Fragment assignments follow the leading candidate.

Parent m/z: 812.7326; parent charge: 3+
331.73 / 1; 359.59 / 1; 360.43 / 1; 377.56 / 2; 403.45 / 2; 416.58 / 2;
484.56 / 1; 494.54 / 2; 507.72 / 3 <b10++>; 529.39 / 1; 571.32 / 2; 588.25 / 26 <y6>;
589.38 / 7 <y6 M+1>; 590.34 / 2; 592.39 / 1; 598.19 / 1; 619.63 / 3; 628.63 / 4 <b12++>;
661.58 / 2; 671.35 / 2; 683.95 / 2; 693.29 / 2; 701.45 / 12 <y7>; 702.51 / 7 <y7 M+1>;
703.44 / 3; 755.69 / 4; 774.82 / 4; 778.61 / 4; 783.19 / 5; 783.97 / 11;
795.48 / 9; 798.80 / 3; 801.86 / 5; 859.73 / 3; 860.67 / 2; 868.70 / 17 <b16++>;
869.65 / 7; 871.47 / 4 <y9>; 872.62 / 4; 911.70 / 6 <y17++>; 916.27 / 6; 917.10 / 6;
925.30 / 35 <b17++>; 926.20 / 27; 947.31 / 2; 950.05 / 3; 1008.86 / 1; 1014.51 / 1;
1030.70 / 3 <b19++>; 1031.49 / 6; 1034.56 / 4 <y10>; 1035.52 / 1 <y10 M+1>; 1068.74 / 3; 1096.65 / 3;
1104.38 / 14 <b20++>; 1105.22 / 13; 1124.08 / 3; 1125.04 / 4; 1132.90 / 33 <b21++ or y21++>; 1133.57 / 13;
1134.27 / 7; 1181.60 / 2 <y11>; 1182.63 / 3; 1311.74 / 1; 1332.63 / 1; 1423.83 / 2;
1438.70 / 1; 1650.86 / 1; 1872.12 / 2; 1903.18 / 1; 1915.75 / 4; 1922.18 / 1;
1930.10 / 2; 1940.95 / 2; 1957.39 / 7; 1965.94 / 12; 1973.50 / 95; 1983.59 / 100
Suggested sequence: GNDQEAKDGVLQFYGLLPNFGPG, 99%
Mods: none
Elemental formula: C110H162N28O35
Calculated mass: 2435.1757 Da
Precursor mass error: +0.1 ppm
Share of listed intensity explained: 29%
Backbone bonds with an ion: 9 of 22
Source protein: NAD(P)H-quinone oxidoreductase chain 5 (ndhF, Q55429)
Cleavage: one end was not made by the enzyme

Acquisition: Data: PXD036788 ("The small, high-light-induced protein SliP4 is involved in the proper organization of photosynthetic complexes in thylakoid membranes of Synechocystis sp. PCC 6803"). Source species: Synechocystis sp. PCC 6803. The proteins had been digested by trypsin. MS instrument: LTQ Orbitrap Velos. Expect fragment mass errors of up to 0.5 m/z.